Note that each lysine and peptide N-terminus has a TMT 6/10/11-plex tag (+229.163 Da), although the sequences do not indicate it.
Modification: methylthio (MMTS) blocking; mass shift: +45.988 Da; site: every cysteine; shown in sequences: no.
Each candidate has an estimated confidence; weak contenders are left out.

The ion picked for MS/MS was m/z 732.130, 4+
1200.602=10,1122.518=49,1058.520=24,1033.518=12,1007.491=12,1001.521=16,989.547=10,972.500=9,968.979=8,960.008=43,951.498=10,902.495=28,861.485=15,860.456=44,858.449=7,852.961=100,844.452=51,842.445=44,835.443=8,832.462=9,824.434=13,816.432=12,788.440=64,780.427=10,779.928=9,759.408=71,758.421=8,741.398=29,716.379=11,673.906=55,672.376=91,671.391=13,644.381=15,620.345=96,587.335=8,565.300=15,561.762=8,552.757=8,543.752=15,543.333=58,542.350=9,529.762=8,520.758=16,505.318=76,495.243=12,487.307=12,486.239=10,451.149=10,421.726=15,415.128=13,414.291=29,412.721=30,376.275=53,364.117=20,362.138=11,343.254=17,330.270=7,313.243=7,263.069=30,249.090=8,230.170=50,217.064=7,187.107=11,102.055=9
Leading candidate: LAQ[+0.9840]ESTM[+15.9949]DVENDKQQLDEK (0.99)
Molecular formula: C114[13C]12H208N27[15N]3O46S; Monoisotopic mass: 2924.4893 Da; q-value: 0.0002; Precursor neutral mass: 2924.491 Da; Residues whose order the peaks leave open: N11-D12, Q15-L16
Peak annotations: 852.96 y10++ | 620.35 y3 | 672.38 b4 | 505.32 y2 | 759.41 b5 | 788.44 y9++ | 543.33 b3 | 673.91 y7++ | 376.28 y1 | 230.17 cleaved tag | 1122.52 b8 | 860.46 b6 | 842.45 b6-H2O | 960.01 y12++ | 263.07 int(M[+15.9949]D) | 414.29 b2 | 741.40 b5-H2O | 902.50 y11++ | 1058.52 b8-CH4SO | 364.12 int(TM[+15.9949]D) | 343.25 b1 | 1001.52 y13-CH4SO++ | 861.49 y5 | 644.38 a4 | 487.31 y2-H2O | 1007.49 b7 | 1033.52 y13++ | 716.38 int(ENDK) | 362.14 int(M[+15.9949]DV) | 780.43 y9-NH3++ iso1 | 989.55 y6 | 951.50 y12-NH3++ | 451.15 int(STM[+15.9949]D) | 779.93 y9-NH3++ | 102.06 immonium E | 832.46 a6 | 968.98 b13++ | 587.34 int(NDK) | 249.09 int(TM[+15.9949])

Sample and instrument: Sample origin: Mus musculus. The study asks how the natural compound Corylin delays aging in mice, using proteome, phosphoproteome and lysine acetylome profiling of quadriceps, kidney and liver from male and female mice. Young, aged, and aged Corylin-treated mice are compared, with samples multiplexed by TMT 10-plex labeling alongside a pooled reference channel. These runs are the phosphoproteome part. Experimental condition: strain: C57BL/6J; material: quadriceps muscle; extract: TiO2 phosphopeptide enrichment (acetyl-lysine flow-through); sex: female; mixed groups: young, aged, aged + Corylin, pooled reference. Proteins were digested with trypsin. Instrument used: Orbitrap Fusion Lumos.